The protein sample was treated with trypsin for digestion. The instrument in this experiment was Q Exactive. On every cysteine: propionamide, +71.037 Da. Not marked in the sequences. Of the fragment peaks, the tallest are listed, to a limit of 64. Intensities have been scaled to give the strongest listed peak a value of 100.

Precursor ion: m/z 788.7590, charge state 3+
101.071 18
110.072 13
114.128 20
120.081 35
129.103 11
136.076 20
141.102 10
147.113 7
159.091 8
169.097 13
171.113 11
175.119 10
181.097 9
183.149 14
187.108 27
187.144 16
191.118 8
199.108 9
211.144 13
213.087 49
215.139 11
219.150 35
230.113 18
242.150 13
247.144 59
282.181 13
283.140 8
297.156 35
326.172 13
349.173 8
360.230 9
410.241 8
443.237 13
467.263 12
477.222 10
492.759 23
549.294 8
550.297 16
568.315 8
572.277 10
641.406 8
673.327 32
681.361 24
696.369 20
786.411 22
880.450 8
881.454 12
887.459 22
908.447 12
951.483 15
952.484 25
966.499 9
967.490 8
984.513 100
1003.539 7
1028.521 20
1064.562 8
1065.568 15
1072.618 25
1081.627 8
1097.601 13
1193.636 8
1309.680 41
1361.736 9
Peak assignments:
y1+: 175.119
y4+: 443.237
y5+: 572.277
y6+: 673.327
y7+: 786.411
y8+: 887.459
y9+: 984.513
y9++: 492.759
y10+: 1097.601
y12+: 1309.680
b2+: 247.144
b3+: 360.230
b6+: 641.406
y9-H2O+: 966.499
y9-NH3+: 967.490
a2+: 219.150
internal PT-CO: 171.113
internal PT-H2O: 181.097
internal LP-CO: 183.149
internal TL-CO: 187.144
internal PT: 199.108
internal LP: 211.144
internal PD: 213.087
internal TL: 215.139
internal QT: 230.113
internal LAG: 242.150
internal PLA: 282.181
internal PDL: 326.172
internal PLAGQ: 467.263
imm(Q): 101.071
imm(F): 120.081
Candidate: VFLPLAGQTQPDLPTLTENGPR (99%)
Calculated monoisotopic mass: 2363.2485 Da | Precursor error: +2.8 ppm | Intensity explained: 60% | Bond coverage: 12 of 21 | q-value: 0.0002 | Order not shown by the fragments: V1-F2, P4-A6, G7-Q10, P11-D12, N19-P21